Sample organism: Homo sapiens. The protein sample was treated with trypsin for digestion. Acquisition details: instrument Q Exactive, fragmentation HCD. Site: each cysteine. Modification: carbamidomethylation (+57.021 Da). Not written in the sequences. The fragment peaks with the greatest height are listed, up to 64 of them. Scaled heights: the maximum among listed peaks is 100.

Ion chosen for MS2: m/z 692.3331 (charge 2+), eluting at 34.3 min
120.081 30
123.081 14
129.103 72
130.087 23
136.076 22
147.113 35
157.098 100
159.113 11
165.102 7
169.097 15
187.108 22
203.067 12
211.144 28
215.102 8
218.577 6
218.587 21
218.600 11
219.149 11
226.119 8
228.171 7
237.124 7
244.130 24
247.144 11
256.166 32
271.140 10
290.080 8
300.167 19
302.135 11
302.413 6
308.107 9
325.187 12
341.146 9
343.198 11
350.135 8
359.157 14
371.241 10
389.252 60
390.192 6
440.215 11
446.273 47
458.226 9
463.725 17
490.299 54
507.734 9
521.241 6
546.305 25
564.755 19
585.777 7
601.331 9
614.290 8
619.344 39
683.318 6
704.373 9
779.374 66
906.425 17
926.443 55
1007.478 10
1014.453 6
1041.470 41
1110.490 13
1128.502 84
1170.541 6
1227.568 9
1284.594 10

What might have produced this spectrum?
VGVSDFCETK(+114.04)K
Conf.: almost certain

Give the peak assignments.
120.081 (imm. F), 129.103 (a2), 130.087 (y1-NH3), 147.113 (y1), 157.098 (b2), 159.113 (internal VS-CO), 169.097 (internal VS-H2O), 187.108 (internal VS), 203.067 (internal SD), 226.119 (internal GVS-H2O), 228.171 (a3), 244.130 (internal GVS), 256.166 (b3), 290.080 (internal CE), 302.135 (internal VSD), 308.107 (internal FC), 325.187 (b4-H2O), 343.198 (b4), 350.135 (internal SDF), 359.157 (internal GVSD), 371.241 (y2-H2O), 389.252 (y2), 390.192 (y5²⁺), 440.215 (b5-H2O), 458.226 (b5), 463.725 (y6²⁺), 490.299 (y3), 521.241 (y7²⁺), 564.755 (y8²⁺), 601.331 (y4-H2O), 614.290 (y9²⁺), 619.344 (y4), 779.374 (y5), 926.443 (y6), 1041.470 (y7), 1110.490 (y8-H2O), 1128.502 (y8), 1227.568 (y9), 1284.594 (y10)

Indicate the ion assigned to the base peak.
The identity of the m/z 157.098 peak is b2: the first 2 residues (VG), charge 1+.

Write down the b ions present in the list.
b2, b3, b4 and b5.